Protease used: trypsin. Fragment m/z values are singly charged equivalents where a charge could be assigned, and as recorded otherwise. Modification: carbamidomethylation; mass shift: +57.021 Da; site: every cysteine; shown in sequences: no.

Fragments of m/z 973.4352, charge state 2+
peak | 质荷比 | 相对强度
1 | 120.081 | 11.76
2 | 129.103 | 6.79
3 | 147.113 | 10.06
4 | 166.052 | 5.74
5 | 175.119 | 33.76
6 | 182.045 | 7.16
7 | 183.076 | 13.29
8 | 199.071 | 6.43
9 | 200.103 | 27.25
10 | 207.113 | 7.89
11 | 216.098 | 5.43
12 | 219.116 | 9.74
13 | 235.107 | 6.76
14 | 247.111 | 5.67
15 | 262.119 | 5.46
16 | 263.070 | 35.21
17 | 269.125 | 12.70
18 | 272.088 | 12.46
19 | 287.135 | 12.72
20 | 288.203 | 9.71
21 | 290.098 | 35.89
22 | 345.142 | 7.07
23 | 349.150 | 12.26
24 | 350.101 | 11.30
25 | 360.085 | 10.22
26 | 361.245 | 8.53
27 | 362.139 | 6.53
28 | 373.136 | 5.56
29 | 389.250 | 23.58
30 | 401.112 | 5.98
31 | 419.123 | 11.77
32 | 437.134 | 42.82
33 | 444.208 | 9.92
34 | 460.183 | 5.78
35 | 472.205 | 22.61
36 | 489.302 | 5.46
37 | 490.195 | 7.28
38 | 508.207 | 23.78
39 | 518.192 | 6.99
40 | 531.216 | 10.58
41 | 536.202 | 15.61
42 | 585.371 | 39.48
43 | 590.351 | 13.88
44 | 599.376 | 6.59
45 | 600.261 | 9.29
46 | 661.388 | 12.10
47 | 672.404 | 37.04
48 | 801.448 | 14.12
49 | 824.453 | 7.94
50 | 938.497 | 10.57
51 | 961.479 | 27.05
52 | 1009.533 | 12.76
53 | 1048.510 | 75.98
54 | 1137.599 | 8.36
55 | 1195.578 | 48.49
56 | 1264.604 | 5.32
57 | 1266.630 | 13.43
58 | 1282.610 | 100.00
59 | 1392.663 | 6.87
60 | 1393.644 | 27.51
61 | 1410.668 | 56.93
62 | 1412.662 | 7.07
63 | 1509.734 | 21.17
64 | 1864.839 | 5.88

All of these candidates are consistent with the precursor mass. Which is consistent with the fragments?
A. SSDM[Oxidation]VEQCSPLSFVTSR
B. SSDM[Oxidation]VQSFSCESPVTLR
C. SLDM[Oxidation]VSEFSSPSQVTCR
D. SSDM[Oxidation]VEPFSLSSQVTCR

B = SSDM[Oxidation]VQSFSCESPVTLR. Ion types: b and y; matched: 6 for A, 15 for B, 1 for C and 6 for D.

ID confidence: 0.99
Fragment assignments:
120.081 immonium F
175.119 y1
207.113 internal SF-CO
216.098 internal QS
219.116 internal M[Oxidation]V-CO
235.107 internal SF
247.111 internal M[Oxidation]V
263.070 internal DM[Oxidation]
272.088 b3-H2O
288.203 y2
290.098 b3
350.101 internal SDM[Oxidation]
362.139 internal DM[Oxidation]V
373.136 b4-CH4SO
389.250 y3
419.123 b4-H2O
437.134 b4
472.205 b5-CH4SO
490.195 internal DM[Oxidation]VQ
508.207 a5
518.192 b5-H2O
536.202 b5
585.371 y5
600.261 b6-CH4SO
672.404 y6
801.448 y7
961.479 y8
1048.510 y9
1195.578 y10
1264.604 y11-H2O
1282.610 y11
1392.663 y12-H2O
1393.644 y12-NH3
1410.668 y12
1509.734 y13